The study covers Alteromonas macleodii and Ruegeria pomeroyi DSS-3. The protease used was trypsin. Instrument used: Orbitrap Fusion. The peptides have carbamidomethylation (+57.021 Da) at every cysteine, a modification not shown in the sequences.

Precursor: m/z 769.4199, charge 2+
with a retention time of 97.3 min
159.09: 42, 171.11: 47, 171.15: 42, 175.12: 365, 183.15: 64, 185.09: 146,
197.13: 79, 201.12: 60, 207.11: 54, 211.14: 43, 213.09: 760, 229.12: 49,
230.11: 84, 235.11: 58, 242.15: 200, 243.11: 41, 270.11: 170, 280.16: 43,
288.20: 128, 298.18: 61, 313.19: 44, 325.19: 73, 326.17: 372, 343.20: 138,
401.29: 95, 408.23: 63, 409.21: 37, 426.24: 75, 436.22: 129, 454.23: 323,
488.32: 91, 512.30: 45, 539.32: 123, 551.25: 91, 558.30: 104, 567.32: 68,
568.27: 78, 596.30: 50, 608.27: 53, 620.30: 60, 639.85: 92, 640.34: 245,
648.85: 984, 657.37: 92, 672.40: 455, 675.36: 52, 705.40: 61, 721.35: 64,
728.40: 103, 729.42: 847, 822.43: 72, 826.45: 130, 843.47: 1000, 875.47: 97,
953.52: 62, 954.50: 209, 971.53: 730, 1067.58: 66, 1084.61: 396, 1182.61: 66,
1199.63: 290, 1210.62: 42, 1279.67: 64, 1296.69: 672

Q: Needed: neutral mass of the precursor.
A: It comes to 1536.825 Da, via (m/z − 1.00728) × 2.

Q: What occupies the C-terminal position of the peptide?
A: Arginine, i.e. R.

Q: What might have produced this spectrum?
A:
  AGLPDLQNGPSSLIR (prob. 0.99)

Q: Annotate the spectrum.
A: 843.47 y8, 648.85 y12 2+, 729.42 y7, 213.09 int PD, 971.53 y9, 1296.69 y12, 672.40 y6, 1084.61 y10, 326.17 int LPD, 175.12 y1, 454.23 b5, 1199.63 y11, 640.34 y12-NH3 2+, 954.50 y9-NH3, 242.15 b3, 185.09 int PS, 826.45 y8-NH3, 436.22 b5-H2O, 288.20 y2, 539.32 a6, 401.29 y3, 639.85 y12-H2O 2+, 488.32 y4, 426.24 a5, 567.32 b6, 1182.61 y11-NH3, 1067.58 y10-NH3, 183.15 int LP-CO, 1279.67 y12-NH3, 953.52 y9-H2O, 201.12 int SL, 229.12 int DL, 171.11 int GL, 211.14 int LP, 243.11 int QN
Likely co-fragmented peptide: AYIGGQWVDGDNGTFAVTNPAR (3+), giving 235.11 b2, 558.30 y5, 657.37 y6, 728.40 y7, 875.47 y8